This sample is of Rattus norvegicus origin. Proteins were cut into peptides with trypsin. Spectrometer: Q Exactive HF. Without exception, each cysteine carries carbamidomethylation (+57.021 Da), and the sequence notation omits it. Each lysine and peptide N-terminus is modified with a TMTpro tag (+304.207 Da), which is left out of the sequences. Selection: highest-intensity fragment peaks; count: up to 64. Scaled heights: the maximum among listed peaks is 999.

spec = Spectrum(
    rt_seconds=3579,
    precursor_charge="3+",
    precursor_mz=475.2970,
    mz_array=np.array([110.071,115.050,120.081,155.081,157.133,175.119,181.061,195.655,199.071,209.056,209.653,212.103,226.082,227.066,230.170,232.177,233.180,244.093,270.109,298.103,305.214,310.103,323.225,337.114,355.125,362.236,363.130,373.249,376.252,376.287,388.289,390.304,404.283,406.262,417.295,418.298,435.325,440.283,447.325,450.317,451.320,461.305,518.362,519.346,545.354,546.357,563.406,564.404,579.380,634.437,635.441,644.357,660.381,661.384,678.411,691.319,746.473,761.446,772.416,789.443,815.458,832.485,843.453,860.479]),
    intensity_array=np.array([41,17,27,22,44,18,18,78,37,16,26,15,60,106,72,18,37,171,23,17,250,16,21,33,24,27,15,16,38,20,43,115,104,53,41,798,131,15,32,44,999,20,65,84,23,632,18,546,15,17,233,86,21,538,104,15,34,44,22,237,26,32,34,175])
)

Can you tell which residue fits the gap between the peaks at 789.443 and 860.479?
The difference is 71.036, which corresponds to alanine (A), residue mass 71.037.

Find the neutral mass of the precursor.
With 1.00728 as the proton mass, (m/z − 1.00728) × 3 = 1422.869 Da.

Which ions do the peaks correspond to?
244.093	internal QD
305.214	whole tag
390.304	a1
418.298	b1
451.320	y1
518.362	a2
546.357	b2
564.404	y2
635.441	y3
644.357	b3-NH3
661.384	b3
746.473	y4-NH3
761.446	a4
772.416	b4-NH3
789.443	b4
832.485	a5
843.453	b5-NH3
860.479	b5

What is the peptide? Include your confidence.
LQDQALK [high, 99%]

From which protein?
Septin-4 (Septin4, A0A096MJN4), residues 314 to 320; number of other genes with the same peptide: 1.

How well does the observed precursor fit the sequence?
The error is 0.0 ppm relative to the theoretical m/z of 475.2970.